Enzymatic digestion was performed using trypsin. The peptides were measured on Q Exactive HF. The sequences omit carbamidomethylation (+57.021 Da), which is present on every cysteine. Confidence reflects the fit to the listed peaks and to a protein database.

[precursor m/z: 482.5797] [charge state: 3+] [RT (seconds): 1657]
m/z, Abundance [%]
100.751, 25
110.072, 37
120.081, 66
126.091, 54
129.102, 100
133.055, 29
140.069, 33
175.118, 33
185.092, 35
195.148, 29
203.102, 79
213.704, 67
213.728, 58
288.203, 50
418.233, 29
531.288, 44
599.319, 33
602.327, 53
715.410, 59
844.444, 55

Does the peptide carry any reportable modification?
Modifications to report: none.

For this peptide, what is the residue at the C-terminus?
Arginine, written R.

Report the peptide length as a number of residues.
12 residues.

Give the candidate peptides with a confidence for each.
1) TEENKELANELR (firm, 99%)

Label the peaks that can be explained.
203.102 a2, 715.410 y6, 844.444 y7, 602.327 y5, 288.203 y2, 531.288 y4, 175.118 y1, 599.319 y10-H2O(2+)

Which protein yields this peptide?
Thrombospondin-1 (THBS1, P07996), residues 302 to 313.

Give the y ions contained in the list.
y1, y2, y4, y5, y6 and y7.